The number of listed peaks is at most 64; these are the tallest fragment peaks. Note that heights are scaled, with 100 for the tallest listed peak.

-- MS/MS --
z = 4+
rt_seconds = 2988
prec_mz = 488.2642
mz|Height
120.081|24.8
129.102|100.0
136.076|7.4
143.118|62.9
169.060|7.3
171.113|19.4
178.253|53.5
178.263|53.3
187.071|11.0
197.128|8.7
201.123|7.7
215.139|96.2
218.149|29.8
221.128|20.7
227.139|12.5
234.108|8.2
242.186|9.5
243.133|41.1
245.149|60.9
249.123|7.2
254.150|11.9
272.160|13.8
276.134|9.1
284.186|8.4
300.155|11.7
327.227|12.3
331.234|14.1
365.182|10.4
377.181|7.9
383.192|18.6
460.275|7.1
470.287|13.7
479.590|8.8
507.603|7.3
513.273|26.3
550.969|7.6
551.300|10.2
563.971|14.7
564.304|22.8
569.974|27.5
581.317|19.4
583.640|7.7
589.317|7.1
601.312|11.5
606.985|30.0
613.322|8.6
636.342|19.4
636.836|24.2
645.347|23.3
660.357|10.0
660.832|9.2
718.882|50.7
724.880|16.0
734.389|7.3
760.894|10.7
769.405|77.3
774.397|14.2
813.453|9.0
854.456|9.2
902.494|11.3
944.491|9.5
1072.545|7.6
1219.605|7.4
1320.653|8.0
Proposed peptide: LEGLTFQMKKNAEELKA, 99%
Modifications: none; Elemental formula: C86H144N22O27S; Monoisotopic mass: 1949.0292 Da; Explained intensity: 58%; Cleavages seen: 13 of 16; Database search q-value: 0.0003; Protein match: Apolipoprotein A-IV (APOA4, P06727); Position in protein: 238-254; Stretches of unproven order: L1-E2, M8-K9, K16-A17
Peak assignments:
120.081	imm. F
143.118	internal GL-CO
169.060	internal EG-H2O
171.113	internal GL
187.071	internal EG
201.123	y2-NH3
215.139	a2
218.149	y2
221.128	internal TF-CO
242.186	internal LK
243.133	b2
249.123	internal TF
272.160	a3
276.134	internal FQ
300.155	b3
331.234	y3
377.181	internal TFQ
460.275	y4
479.590	y12^3
513.273	y13^3
550.969	y14^3
551.300	y14^3 isotope
569.974	y15^3
581.317	y10^2
589.317	y5
636.342	y11-H2O^2
636.836	b11-H2O^2
645.347	y11^2
660.357	y6
718.882	y12^2
760.894	y13-NH3^2
769.405	y13^2
774.397	y7
854.456	y15^2
902.494	y8

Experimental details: Derived from Homo sapiens. The sample: material: brain tumor tissue; clinical group: medulloblastoma; extract: HLA class II immunoprecipitation (Tü39 and L243). Note that the peptides were measured with no protease digestion. Instrument and fragmentation method: Orbitrap Fusion Lumos, HCD.